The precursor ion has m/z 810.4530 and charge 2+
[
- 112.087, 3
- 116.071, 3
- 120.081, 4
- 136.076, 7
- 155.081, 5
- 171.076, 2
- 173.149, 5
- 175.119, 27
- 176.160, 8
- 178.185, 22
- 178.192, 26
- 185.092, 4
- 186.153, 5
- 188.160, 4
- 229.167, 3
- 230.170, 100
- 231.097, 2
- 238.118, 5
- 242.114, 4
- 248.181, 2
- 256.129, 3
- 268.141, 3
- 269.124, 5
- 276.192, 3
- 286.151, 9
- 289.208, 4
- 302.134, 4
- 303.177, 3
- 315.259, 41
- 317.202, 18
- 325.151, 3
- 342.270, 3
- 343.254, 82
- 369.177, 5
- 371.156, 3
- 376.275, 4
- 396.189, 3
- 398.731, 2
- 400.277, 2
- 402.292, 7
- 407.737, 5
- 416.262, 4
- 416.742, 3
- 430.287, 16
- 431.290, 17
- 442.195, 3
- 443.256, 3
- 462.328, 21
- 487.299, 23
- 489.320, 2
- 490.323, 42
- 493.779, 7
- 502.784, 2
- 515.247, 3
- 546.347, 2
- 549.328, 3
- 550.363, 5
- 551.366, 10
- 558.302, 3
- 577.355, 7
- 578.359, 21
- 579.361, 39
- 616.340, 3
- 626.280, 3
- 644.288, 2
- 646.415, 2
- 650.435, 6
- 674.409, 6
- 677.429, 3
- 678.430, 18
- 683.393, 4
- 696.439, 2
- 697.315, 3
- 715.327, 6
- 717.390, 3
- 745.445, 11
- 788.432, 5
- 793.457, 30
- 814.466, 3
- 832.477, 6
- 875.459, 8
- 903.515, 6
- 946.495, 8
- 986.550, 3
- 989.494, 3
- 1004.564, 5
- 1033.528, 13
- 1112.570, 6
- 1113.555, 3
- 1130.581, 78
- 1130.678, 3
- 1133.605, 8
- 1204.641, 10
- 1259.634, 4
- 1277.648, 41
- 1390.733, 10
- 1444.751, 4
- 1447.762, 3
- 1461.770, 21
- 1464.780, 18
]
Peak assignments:
175.119: y1
303.177: y2
416.262: y3
487.299: y4
616.340: y5
717.390: y6
788.432: y7
875.459: y8
946.495: y9
1033.528: y10
1130.581: y11
1277.648: y12
343.254: b1
490.323: b2
674.409: b4
745.445: b5
832.477: b6
903.515: b7
1004.564: b8
1133.605: b9
1204.641: b10
286.151: y2-NH3
1112.570: y11-H2O
1113.555: y11-NH3
1259.634: y12-H2O
814.466: b6-H2O
986.550: b8-H2O
315.259: a1
462.328: a2
646.415: a4
185.092: internal PS
231.097: internal TE
238.118: internal PSA-H2O
256.129: internal PSA
302.134: internal ATE
515.247: internal PSASAT
112.087: imm(R-NH3)
120.081: imm(F)
230.170: intact tag
Call: (+229.16)-LFPSASATEAIQR [very high, 99%]
Modifications: a TMT 6/10/11-plex tag on the N-terminus
Elemental formula: C69[13C]4H119N18[15N]O22
Monoisotopic mass: 1618.8882 Da
Error: +2.0 ppm
Neutral mass: 1618.891 Da
Residues the ladder does not order: none

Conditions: Source species: Homo sapiens. Cleaved with trypsin. Mass spectrometer: Q Exactive. Fragmentation method: HCD.